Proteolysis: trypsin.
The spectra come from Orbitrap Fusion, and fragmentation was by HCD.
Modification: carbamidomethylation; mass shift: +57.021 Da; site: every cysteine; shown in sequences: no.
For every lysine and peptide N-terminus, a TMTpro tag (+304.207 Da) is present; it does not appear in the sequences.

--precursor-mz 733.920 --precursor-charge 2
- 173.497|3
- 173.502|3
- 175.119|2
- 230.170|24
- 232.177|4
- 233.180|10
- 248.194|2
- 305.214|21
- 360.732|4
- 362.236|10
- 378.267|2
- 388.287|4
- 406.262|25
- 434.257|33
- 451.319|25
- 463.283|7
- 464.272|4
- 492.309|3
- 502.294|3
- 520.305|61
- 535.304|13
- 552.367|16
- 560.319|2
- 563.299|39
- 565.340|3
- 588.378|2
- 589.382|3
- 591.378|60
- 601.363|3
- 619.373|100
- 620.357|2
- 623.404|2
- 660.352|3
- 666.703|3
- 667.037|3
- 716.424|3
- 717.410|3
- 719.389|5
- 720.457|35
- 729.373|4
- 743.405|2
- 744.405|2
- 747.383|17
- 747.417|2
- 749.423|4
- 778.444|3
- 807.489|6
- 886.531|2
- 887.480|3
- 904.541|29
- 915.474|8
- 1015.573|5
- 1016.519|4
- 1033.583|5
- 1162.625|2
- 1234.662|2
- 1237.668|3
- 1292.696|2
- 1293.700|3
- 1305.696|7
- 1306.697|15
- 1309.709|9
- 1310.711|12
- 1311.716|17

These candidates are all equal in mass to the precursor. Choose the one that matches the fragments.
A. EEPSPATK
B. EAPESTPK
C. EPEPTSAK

Chosen: A (EEPSPATK). b and y ions with a match: 14 for A, 4 for B and 6 for C.

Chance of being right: 99%
Peak annotations: whole tag (305.214); y4^2 (360.732); a1 (406.262); b1 (434.257); y1 (451.319); a2 (535.304); y2 (552.367); b2 (563.299); y3 (623.404); b3 (660.352); a4 (719.389); y4 (720.457); b4-18 (729.373); b4 (747.383); y5 (807.489); y6-18 (886.531); a6 (887.480); y6 (904.541); b6 (915.474); y7-18 (1015.573); b7 (1016.519); y7 (1033.583)